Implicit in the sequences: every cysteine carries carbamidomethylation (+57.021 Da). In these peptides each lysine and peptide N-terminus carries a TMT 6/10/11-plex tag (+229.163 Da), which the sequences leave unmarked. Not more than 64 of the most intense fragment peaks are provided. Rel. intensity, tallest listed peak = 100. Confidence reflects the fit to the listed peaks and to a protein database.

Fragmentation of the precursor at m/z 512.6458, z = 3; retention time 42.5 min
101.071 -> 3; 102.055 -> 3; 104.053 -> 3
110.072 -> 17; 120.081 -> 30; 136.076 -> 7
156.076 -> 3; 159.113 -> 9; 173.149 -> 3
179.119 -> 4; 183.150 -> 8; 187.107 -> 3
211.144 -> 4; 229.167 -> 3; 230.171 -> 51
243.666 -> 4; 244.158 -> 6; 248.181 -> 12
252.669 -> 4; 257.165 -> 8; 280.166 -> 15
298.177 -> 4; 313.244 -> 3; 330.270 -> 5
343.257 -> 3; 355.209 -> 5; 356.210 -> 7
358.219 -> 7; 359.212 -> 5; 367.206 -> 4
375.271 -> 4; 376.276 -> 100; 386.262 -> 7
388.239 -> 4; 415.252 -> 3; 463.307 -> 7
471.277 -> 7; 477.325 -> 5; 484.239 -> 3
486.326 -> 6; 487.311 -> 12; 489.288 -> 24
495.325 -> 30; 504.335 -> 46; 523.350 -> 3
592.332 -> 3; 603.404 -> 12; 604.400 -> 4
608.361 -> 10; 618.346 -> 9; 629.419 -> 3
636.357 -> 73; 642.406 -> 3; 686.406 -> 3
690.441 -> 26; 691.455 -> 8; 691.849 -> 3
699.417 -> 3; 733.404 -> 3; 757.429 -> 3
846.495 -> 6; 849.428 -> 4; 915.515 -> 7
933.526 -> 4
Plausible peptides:
#1 SATFPLSVQK (0.99)
Modified residues: only the fixed ones
Chemical formula: C65[13C]8H120N14[15N]2O19
Precursor mass error: +2.0 ppm
Intensity explained: 71%
Bonds covered: 8 of 9
Species: Rattus norvegicus
Measured neutral mass: 1534.916 Da
Specificity: one end was not made by the enzyme
Fragment matches: 376.276 is y1 | 636.357 is b4 | 230.171 is tag ion | 504.335 is y2 | 120.081 is immonium F | 690.441 is y4 | 489.288 is b3 | 280.166 is int(PLS-18) | 487.311 is y2-17 | 603.404 is y3 | 608.361 is a4 | 159.113 is int(SV-28) | 618.346 is b4-18 | 183.150 is int(PL-28) | 915.515 is b7-18 | 471.277 is b3-18 | 244.158 is y2-17(2+) | 846.495 is b6 | 486.326 is y2-18 | 211.144 is int(PL) | 298.177 is int(PLS) | 933.526 is b7 | 252.669 is y2(2+) | 388.239 is b2 | 101.071 is immonium Q | 187.107 is int(SV) | 733.404 is b5

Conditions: Material from Rattus norvegicus was analysed. Recorded for this sample: material: adenohypophysis; multiplexed conditions: negative control and GnRH (gonadorelin) treated. Digestion: trypsin. Spectra were recorded on Q Exactive HF using HCD fragmentation.